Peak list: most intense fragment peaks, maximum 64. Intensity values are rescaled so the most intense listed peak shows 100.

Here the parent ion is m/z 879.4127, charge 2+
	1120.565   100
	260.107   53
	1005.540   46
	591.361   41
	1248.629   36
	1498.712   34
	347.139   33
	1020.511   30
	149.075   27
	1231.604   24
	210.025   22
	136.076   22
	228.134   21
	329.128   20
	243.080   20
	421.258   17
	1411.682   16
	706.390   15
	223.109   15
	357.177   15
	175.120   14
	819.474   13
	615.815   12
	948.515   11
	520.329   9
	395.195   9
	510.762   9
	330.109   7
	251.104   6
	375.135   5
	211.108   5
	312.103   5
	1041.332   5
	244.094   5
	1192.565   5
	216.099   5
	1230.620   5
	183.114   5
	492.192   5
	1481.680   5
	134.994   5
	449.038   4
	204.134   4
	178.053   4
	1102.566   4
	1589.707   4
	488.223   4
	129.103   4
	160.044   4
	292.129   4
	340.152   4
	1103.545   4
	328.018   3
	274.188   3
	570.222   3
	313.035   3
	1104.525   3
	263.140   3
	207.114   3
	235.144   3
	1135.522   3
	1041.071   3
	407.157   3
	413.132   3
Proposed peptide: MQSYQN[+0.9840]GEIDAVFVR (very high)
Theoretical neutral mass: 1756.8090 Da
Explained intensity: 72%
Cleavages seen: 13 of 14
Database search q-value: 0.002
Identified fragments: y1 = 175.12, y2 = 274.19, y3 = 421.26, y4 = 520.33, y5 = 591.36, y6 = 706.39, y7 = 819.47, y8 = 948.52, y9 = 1005.54, y10 = 1120.57, y11 = 1248.63, y12 = 1411.68, y13 = 1498.71, b2 = 260.11, b3 = 347.14, y10-18 = 1102.57, y10-17 = 1103.55, y11-18 = 1230.62, y11-17 = 1231.60, y11-18^2 = 615.82, y13-17 = 1481.68, b2-17 = 243.08, b3-18 = 329.13, b3-17 = 330.11, b4-18 = 492.19, int. QS = 216.10, int. SY-28 = 223.11, int. QN[+0.9840] = 244.09, int. SY = 251.10, int. YQ = 292.13, int. YQN[+0.9840] = 407.16, immonium Y = 136.08

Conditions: The digestion used trypsin. Mass spectrometer Q Exactive HF, fragmentation HCD.